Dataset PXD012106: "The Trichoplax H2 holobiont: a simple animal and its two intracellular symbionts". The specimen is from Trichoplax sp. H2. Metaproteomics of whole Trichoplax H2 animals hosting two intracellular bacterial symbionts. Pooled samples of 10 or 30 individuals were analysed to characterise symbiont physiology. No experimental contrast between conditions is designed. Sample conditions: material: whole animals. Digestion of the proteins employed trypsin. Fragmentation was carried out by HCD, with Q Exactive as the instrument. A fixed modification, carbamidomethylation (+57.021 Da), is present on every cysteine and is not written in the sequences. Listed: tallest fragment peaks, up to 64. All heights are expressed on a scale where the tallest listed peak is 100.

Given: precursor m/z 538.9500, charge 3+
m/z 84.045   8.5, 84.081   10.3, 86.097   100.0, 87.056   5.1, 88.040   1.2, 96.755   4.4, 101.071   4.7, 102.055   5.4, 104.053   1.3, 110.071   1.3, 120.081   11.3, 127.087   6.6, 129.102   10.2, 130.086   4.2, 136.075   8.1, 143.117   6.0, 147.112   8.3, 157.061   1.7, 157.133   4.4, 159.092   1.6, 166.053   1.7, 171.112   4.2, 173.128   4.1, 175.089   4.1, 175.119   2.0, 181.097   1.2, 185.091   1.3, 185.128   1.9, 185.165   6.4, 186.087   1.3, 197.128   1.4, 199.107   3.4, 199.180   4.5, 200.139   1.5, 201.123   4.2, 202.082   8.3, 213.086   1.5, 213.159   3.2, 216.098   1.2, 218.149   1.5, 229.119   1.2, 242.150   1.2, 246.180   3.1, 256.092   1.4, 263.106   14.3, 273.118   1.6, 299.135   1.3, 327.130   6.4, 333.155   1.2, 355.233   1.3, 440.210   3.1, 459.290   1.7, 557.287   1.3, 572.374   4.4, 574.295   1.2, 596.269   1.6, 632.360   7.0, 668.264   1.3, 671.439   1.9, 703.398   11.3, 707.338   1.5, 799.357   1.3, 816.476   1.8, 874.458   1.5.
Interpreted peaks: y1 = 147.11, y2 = 246.18, y6 = 632.36, y7 = 703.40, y8 = 816.48, b2 = 202.08, b3 = 273.12, b8 = 799.36, y1-H2O = 129.10, y1-NH3 = 130.09, b3-NH3 = 256.09, b7-H2O = 668.26, internal-LA-CO = 157.13, internal-SP = 185.09, internal-LA = 185.13, internal-LV-CO = 185.17, internal-NA = 186.09, internal-PD = 213.09, internal-LV = 213.16, internal-AGS = 216.10, internal-LAG = 242.15, internal-PDN = 327.13, internal-LLAG = 355.23, internal-PDNL = 440.21, immonium E-H2O = 84.05, immonium K-NH3 = 84.08, immonium L/I = 86.10, immonium N = 87.06, immonium D = 88.04, immonium E = 102.06
Leading candidate: SNASPDNLLAGSELVK, probability 90%
PTMs: none | Formula: C68H115N19O26 | Protein match: Enolase (TRIADDRAFT_37880, B3RZY5) | Residues: 268-283 | Stretches of unproven order: S1-N2, S4-L8, G11-L14